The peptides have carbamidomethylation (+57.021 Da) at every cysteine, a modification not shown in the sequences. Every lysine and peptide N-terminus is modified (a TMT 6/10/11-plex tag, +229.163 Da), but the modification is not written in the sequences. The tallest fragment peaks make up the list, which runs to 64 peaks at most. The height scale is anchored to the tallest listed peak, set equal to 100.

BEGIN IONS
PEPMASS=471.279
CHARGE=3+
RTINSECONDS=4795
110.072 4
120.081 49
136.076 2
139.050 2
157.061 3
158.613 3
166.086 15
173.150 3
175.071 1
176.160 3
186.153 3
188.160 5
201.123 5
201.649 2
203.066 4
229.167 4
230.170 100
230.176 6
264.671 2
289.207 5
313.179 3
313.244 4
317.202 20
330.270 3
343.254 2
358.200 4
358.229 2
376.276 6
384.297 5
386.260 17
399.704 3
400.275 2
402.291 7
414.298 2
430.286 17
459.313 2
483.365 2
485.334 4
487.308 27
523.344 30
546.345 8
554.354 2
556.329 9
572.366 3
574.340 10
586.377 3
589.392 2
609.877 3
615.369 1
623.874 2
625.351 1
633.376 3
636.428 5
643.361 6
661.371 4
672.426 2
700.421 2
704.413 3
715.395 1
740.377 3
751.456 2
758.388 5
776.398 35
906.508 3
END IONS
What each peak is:
y1 +F	166.09
y2 +K	523.34
y3 +L	636.43
y4 +D	751.46
b1 +S	317.20
b2 +L	430.29
b3 +G	487.31
b4 +S	574.34
b5 +S	661.37
b6 +D	776.40
b8^2 +LK	623.87
b4-H2O	556.33
b5-H2O	643.36
b6-H2O	758.39
a1	289.21
a2	402.29
a3	459.31
a4	546.35
a5	633.38
int SS-H2O	157.06
int SS	175.07
int SD	203.07
int DLK	586.38
imm. F	120.08
cleaved tag	230.17
Best hit: SLGSSDLKF [0.99]
Mods: only the fixed ones | Chemical formula: C58[13C]8H108N12[15N]2O19 | Theoretical neutral mass: 1410.8124 Da | Precursor neutral mass: 1410.815 Da | Residues whose order the peaks leave open: none

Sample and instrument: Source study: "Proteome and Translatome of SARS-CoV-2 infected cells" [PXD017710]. Organism(s): Homo sapiens. Sample conditions: run type: fraction series; material: cells; fraction: 5. Protein digestion was performed with trypsin. Instrument: Q Exactive HF, HCD.